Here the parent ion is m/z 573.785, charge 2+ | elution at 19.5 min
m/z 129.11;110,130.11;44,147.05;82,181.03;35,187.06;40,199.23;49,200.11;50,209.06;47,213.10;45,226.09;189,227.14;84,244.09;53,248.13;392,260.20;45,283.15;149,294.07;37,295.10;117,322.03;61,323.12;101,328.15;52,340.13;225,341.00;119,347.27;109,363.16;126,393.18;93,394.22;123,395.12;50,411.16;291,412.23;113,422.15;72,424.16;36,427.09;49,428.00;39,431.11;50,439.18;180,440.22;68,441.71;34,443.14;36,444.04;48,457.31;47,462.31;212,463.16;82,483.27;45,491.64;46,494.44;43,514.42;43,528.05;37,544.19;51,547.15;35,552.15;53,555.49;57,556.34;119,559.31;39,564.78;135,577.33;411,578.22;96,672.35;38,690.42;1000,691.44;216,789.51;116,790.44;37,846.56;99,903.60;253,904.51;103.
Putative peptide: ENGGVLDVDTK, near certain
Modifications: none | Molecular formula: C47H79N13O20 | Monoisotopic mass: 1145.5564 Da | Backbone bonds with an ion: 9 of 10 | Protein: Formate acetyltransferase (Ccel_2582, B8I6R8) | Protein positions: 59-69
Annotation: 129.11: y1-H2O, 147.05: y1, 226.09: b2-H2O, 244.09: b2, 248.13: y2, 283.15: b3-H2O, 340.13: b4-H2O, 363.16: y3, 439.18: b5-H2O, 457.31: b5, 462.31: y4, 463.16: y4 isotope, 559.31: y5-H2O, 564.78: prec-H2O++, 577.33: y5, 578.22: y5 isotope, 672.35: y6-H2O, 690.42: y6, 691.44: y6 isotope, 789.51: y7, 790.44: y7 isotope, 846.56: y8, 903.60: y9, 904.51: y9 isotope

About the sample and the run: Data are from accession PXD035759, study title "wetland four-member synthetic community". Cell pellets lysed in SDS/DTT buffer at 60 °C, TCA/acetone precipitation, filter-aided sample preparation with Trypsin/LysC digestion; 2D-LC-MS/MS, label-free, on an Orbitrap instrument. Sample details: organism: Ruminiclostridium cellulolyticum + Desulfovibrio vulgaris + Methanospirillum hungatei + Methanosaeta concilii; strain: H10 + Hildenborough + JF-1 + GP6; material: cells (quad-culture cell pellet); medium: modified VM medium with 10 g/L cellulose. Protease used: trypsin. Spectra from LTQ Orbitrap Elite, fragmentation method HCD. Fragments were measured at unit resolution, so match them within 0.5 m/z.